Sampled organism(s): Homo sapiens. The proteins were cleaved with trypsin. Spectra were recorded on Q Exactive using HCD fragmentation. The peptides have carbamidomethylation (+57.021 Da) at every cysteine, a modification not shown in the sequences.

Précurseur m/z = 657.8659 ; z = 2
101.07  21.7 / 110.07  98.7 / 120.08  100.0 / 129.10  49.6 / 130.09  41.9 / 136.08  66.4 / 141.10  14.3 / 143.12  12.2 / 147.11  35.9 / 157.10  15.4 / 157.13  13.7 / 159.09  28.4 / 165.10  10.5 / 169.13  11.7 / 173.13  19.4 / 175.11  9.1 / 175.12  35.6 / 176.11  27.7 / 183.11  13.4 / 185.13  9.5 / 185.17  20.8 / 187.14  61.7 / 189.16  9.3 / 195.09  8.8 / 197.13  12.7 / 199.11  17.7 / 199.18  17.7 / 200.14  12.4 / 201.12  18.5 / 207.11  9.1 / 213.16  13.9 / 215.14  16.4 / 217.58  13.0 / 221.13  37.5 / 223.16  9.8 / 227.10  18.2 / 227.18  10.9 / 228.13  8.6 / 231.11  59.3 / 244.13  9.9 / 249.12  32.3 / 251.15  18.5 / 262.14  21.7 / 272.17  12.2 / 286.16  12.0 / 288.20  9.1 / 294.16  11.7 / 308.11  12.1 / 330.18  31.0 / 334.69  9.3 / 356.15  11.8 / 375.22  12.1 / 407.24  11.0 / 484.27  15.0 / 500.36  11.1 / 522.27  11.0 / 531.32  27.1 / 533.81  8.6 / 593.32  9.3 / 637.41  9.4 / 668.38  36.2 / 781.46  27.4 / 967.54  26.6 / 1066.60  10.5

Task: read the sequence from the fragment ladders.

Precursor record: m/z 657.8659 | charge 2+ | neutral mass 1313.717 Da.

y series, reading in from the C-terminus, initial value water plus a proton (19.018):
y1 147.11: +128.09 = K
y2 262.14: +115.03 = D
y3 375.22: +113.08 = L/I
y ion 531.32: +156.10 = a gap that could be R, or G + V
y ion 668.38: +137.06 = H
y ion 781.46: +113.08 = L/I
y ion 967.54: +186.08 = W
y ion 1066.60: +99.06 = V
Spacing between the final y ion and MH+: 248.12 = a gap that could be F + T

From these steps alone: {248.12}VWLH{156.10}LDK. Leu and Ile weigh the same, so both are written L.

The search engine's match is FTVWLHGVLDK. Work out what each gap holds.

FT accounts for the 248.12 gap (calc. 248.116).
GV accounts for the 156.10 gap (calc. 156.090).
Its calculated mass is 1313.713 Da, and the precursor gives 1313.717.

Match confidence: confident, 99%
Peak labels: 110.07: imm. H; 120.08: imm. F; 129.10: y1-H2O; 130.09: y1-NH3; 147.11: y1; 157.10: int(GV); 159.09: imm. W; 173.13: int(TV-CO); 183.11: int(TV-H2O); 185.17: int(VL-CO); 195.09: int(HG); 201.12: int(TV); 213.16: int(VL); 221.13: a2; 223.16: int(LH-CO); 231.11: b2-H2O; 244.13: y2-H2O; 249.12: b2; 251.15: int(LH); 262.14: y2; 286.16: int(VW); 294.16: int(HGV); 330.18: b3-H2O; 334.69: y6 2+; 375.22: y3; 407.24: int(LHGV); 484.27: y8 2+; 531.32: y5; 533.81: y9 2+; 668.38: y6; 781.46: y7; 967.54: y8; 1066.60: y9